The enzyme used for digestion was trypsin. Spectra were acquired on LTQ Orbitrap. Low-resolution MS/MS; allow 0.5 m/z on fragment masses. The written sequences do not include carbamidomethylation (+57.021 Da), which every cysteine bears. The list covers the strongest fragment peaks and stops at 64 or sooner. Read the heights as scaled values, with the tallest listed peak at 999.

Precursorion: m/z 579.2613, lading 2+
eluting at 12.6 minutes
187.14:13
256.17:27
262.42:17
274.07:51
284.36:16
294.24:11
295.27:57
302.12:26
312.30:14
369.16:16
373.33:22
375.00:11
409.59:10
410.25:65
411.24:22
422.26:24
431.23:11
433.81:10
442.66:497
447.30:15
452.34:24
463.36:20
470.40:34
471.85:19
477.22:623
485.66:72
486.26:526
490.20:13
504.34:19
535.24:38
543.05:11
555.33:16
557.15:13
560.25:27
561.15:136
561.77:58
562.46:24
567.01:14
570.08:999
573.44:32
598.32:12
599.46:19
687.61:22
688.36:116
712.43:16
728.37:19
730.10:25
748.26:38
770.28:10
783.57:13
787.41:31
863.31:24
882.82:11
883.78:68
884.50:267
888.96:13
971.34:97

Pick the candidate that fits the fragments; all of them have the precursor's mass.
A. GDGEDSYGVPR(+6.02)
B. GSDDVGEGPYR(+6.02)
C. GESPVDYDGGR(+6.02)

GESPVDYDGGR(+6.02), listed as C.

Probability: 0.99
Fragment assignments: 295.27 -> y3, 410.25 -> y4, 573.44 -> y5, 688.36 -> y6, 787.41 -> y7, 884.50 -> y8, 442.66 -> y8 2+, 971.34 -> y9, 486.26 -> y9 2+, 274.07 -> b3, 470.40 -> b5, 748.26 -> b7, 863.31 -> b8, 477.22 -> y9-H2O 2+, 256.17 -> b3-H2O, 452.34 -> b5-H2O, 570.08 -> precursor-H2O 2+, 411.24 -> y4 M+1